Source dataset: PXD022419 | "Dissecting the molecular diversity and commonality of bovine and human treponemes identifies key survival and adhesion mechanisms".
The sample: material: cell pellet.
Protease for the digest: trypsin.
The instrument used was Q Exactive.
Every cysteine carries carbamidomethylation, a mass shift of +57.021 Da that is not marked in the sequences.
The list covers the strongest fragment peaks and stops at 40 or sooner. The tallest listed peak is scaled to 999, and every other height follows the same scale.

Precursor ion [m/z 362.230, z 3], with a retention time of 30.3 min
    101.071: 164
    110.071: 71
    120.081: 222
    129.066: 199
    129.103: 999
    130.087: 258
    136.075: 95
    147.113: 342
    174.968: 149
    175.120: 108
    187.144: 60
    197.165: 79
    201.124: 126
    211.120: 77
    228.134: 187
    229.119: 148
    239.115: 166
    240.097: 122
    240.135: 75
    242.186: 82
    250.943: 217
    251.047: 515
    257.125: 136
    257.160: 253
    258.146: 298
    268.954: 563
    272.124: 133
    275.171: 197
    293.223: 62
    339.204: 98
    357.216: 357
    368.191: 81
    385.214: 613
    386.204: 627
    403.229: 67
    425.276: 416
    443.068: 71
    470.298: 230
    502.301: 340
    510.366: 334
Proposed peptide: LKDLLVQQK
Reliability: 0.99
Modified residues: none; Chemical formula: C49H89N13O14; Theoretical neutral mass: 1083.6652 Da; Intensity explained: 46%; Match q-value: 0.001; Observed mass: 1083.668 Da
Fragment assignments:
    101.071: 164 [Imm-Q]
    110.071: 71 [unknown]
    120.081: 222 [unknown]
    129.066: 199 [unknown]
    129.103: 999 [y(1)-H2O]
    130.087: 258 [y(1)-NH3]
    136.075: 95 [unknown]
    147.113: 342 [y(1)]
    174.968: 149 [unknown]
    175.120: 108 [unknown]
    187.144: 60 [unknown]
    197.165: 79 [unknown]
    201.124: 126 [unknown]
    211.120: 77 [unknown]
    228.134: 187 [unknown]
    229.119: 148 [unknown]
    239.115: 166 [unknown]
    240.097: 122 [unknown]
    240.135: 75 [unknown]
    242.186: 82 [b(2)]
    250.943: 217 [unknown]
    251.047: 515 [unknown]
    257.125: 136 [unknown]
    257.160: 253 [y(2)-H2O]
    258.146: 298 [y(2)-NH3]
    268.954: 563 [unknown]
    272.124: 133 [unknown]
    275.171: 197 [y(2)]
    293.223: 62 [unknown]
    339.204: 98 [b(3)-H2O]
    357.216: 357 [b(3)]
    368.191: 81 [unknown]
    385.214: 613 [unknown]
    386.204: 627 [y(3)-NH3]
    403.229: 67 [y(3)]
    425.276: 416 [unknown]
    443.068: 71 [unknown]
    470.298: 230 [b(4)]
    502.301: 340 [y(4)]
    510.366: 334 [unknown]